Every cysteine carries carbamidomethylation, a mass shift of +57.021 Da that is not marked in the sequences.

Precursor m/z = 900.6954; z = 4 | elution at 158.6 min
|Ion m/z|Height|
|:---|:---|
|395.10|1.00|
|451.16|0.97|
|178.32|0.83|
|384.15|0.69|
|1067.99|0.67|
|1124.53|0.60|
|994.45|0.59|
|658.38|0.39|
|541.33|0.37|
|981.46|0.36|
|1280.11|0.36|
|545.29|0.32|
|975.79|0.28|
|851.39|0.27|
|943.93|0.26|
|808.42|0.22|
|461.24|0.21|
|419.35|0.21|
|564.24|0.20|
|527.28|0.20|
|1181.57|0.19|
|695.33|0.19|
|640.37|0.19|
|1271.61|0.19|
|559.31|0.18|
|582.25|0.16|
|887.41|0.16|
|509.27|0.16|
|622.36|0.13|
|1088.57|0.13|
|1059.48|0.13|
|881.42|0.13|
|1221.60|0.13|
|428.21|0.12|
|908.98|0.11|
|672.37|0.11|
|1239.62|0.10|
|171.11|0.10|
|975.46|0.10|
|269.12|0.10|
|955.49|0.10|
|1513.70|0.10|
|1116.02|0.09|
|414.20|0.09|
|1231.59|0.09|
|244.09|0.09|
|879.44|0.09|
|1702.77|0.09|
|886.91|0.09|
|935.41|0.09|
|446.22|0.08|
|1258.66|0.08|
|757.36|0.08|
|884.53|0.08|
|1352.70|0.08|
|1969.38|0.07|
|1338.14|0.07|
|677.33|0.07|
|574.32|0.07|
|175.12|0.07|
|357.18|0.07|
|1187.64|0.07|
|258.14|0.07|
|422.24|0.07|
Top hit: VASSSLIPGNDPTLLFTNAGMNQFKDCFLGQEK, probability 99%
Mods: only the fixed ones
Formula: C158H247N41O51S2
Error: +2.5 ppm
Backbone bonds with an ion: 19 of 32
Neutral mass: 3598.752 Da
Order not fixed by the main ion series: V1-A2, S4-L6, P8-D11, G20-M21, N22-Q23, K25-D26, C27-F28, G30-K33
Interpreted peaks:
ion	m/z
b2	171.11
b3	258.14
int. PGN	269.12
int. PGND	384.15
b5-H2O	414.20
int. LGQE	428.21
y4	461.24
b6-H2O	527.28
b6	545.29
y5	574.32
int. PGNDPT	582.25
b7-H2O	640.37
b7	658.38
y12^2	757.36
y14^2	851.39
y7	881.42
y15^2	886.91
y15^2 isotope	887.41
y16-NH3^2	935.41
y16^2	943.93
y26^3	981.46
y17^2	994.45
y18-NH3^2	1059.48
y18^2	1067.99
y19-NH3^2	1116.02
y9	1124.53
b13-H2O	1221.60
y21^2	1231.59
b13	1239.62
y10	1271.61
y22^2	1280.11
b14	1352.70
y12	1513.70

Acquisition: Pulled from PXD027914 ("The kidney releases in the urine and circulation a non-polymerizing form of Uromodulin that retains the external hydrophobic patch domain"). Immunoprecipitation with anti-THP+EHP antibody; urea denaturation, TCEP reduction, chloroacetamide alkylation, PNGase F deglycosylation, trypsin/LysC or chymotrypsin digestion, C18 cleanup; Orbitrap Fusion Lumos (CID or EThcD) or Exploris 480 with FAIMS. The sample: organism: Homo sapiens; method: Orbitrap Fusion Lumos, trypsin digest, EThcD. Protease: trypsin. The experiment used HCD for fragmentation.